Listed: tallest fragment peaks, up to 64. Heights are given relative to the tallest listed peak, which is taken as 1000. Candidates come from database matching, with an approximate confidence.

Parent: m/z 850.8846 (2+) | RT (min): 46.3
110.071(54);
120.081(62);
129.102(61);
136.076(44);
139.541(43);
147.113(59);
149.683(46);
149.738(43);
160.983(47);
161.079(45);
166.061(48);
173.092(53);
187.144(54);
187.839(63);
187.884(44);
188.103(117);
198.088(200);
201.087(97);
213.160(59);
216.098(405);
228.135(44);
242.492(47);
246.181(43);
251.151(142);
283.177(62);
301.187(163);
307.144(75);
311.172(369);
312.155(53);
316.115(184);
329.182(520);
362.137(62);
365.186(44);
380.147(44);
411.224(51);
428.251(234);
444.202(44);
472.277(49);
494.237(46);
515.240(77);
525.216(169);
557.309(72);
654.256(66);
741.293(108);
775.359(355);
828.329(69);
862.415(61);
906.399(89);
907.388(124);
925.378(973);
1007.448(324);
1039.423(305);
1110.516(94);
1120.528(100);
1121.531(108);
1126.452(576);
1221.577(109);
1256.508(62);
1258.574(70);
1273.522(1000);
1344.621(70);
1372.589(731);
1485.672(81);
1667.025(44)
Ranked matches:
1. NTIVFSNPSSEC(+57.02)SMK 0.99
Precursor error: +0.1 ppm | Measured neutral mass: 1699.755 Da | Stretches of unproven order: N1-T2, S13-M14
Fragment assignments: 120.081 imm F, 129.102 y1-18, 147.113 y1, 188.103 a2, 198.088 b2-18, 213.160 int. IV, 216.098 b2, 301.187 a3, 311.172 b3-18, 312.155 b3-17, 329.182 b3, 365.186 y3, 411.224 b4-17, 428.251 b4, 525.216 y4, 557.309 b5-18, 654.256 y5, 741.293 y6, 828.329 y7, 925.378 y8, 1039.423 y9, 1126.452 y10, 1273.522 y11, 1372.589 y12, 1485.672 y13

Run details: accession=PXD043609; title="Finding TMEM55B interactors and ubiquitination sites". Taxonomy: Homo sapiens. Experimental condition: strain: U2OS; material: cells; genotype: overexpression of TMEM55B-GFP; extract: GFP immunoprecipitation, gel bands. Proteins were digested with trypsin. Setup: Orbitrap Fusion Lumos, HCD.